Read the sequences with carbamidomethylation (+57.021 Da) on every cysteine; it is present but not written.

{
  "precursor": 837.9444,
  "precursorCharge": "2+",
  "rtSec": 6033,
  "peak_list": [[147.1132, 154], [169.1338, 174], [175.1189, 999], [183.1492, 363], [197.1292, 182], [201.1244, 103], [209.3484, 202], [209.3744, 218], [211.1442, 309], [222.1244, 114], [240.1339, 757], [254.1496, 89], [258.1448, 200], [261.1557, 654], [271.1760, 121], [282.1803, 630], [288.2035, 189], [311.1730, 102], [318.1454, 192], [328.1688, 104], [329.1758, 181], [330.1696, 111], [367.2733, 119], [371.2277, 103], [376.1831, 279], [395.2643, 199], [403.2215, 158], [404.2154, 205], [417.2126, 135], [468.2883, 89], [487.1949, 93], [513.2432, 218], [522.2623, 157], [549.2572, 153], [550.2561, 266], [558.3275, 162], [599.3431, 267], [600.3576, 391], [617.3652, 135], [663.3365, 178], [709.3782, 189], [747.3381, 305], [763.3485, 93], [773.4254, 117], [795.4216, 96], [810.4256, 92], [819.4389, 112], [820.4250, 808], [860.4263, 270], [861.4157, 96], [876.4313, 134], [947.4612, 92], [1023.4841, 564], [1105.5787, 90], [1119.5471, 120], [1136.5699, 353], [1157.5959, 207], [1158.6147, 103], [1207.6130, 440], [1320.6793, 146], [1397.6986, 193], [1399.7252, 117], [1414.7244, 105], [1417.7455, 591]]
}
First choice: EKPLALYIFSHN(deam)NK [secure]
Mods: deamidation on N12
Elemental formula: C78H119N19O22
Calculated mass: 1673.8777 Da
Error: -2.1 ppm
Share of listed intensity explained: 47%
Backbone bonds with an ion: 12 of 13
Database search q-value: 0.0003
Observed mass: 1673.874 Da
Order taken from the database: F9-S10
Explained peaks: 147.1132: y(1), 240.1339: b(2)-H2O, 258.1448: b(2), 261.1557: y(2), 282.1803: internal PLA, 376.1831: y(3), 395.2643: internal PLAL, 468.2883: b(4), 487.1949: internal FSHN(deam), 513.2432: y(4), 558.3275: internal PLALY, 709.3782: y(12) 2+, 747.3381: y(6), 773.4254: y(13) 2+, 860.4263: y(7), 1023.4841: y(8), 1119.5471: y(9)-NH3, 1136.5699: y(9), 1207.6130: y(10), 1320.6793: y(11), 1397.6986: b(12)-NH3, 1399.7252: y(12)-H2O, 1414.7244: b(12), 1417.7455: y(12)

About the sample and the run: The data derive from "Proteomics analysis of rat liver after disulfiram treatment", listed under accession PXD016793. Sample source (organism): Rattus norvegicus. The enzyme used for digestion was trypsin. The spectra come from Q Exactive, and fragmentation was by HCD.